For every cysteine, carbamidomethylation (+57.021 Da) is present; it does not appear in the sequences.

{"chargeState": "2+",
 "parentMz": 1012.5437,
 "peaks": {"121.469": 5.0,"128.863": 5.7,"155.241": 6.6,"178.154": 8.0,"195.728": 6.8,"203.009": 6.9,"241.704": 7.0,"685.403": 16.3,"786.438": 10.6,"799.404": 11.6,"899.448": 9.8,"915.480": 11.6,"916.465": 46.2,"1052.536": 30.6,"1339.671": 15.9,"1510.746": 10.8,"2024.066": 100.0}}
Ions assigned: {"y7": 786.438, "y8 +E": 915.480, "y9 +H": 1052.536, "y14": 1510.746, "y17²⁺ +SLS": 899.448, "b13": 1339.671, "b18-H2O²⁺": 916.465, "precursor": 2024.066}
Proposed peptides:
#1 LLSLSGNSSLHETPVQVSR (0.90)
Mods: none; Chemical formula: C86H146N26O30; Monoisotopic mass: 2023.0698 Da; Precursor mass error: +1.5 ppm; Share of listed intensity explained: 76%; Bond coverage: 6 of 18; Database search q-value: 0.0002; Protein: Uncharacterized protein LOC113504913 (LOC113504913, A0A7E5WSE6); Location: 1506-1524; Protein's organism: Trichoplusia ni; Precursor neutral mass: 2023.073 Da

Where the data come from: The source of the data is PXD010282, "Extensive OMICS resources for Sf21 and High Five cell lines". The study covers Spodoptera frugiperda and Trichoplusia ni. Sample conditions: strain: High Five; material: cells; extract: tryptic peptides, high pH reversed-phase prefractionated; method: MaxQuant Andromeda peak list, HCD FTMS. The peptides come from proteins digested with trypsin. Processing: isotope clusters collapsed and converted to charge 1; other peaks left as measured.